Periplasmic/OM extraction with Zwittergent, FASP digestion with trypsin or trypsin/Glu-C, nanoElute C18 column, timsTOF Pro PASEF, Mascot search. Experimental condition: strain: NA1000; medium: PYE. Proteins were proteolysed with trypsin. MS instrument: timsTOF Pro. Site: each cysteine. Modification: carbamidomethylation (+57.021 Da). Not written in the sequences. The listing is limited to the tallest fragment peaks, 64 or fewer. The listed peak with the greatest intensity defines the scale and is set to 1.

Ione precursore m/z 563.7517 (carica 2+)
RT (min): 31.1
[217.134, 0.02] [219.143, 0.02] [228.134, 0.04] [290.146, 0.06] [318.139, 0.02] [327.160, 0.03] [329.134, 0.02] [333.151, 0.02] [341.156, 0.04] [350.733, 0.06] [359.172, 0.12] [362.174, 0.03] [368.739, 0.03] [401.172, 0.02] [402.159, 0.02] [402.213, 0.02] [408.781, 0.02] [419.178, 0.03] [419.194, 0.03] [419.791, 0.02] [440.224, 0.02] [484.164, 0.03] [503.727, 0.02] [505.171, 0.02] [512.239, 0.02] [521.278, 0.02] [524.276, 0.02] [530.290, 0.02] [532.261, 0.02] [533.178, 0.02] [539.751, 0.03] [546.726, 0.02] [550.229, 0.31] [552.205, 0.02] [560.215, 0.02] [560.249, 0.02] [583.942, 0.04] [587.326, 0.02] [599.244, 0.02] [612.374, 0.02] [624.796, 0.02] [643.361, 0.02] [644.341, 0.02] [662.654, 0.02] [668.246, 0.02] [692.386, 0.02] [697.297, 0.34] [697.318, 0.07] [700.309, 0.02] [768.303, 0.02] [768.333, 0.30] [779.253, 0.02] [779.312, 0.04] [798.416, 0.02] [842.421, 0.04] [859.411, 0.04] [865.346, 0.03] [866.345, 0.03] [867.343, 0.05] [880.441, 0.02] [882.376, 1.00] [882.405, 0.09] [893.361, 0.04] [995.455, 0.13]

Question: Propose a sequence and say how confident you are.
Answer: MINAFMEDR - very high, 99%

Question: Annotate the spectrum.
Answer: 882.38 y7 | 697.30 y5 | 550.23 y4 | 768.33 y6 | 995.46 y8 | 359.17 b3 | 290.15 y2 | 228.13 int(IN) | 866.35 y7-NH3 iso1 | 865.35 y7-NH3 | 217.13 a2 | 560.25 b5-NH3 | 402.16 y3-NH3

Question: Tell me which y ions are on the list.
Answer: y2, y4, y5, y6, y7 and y8.

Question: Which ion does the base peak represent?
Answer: mz=882.376; ion=y7; description=the last 7 residues (NAFMEDR), charge 1+

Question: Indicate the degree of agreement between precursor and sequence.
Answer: Calculated m/z 563.7546 implies an error of -5.2 ppm.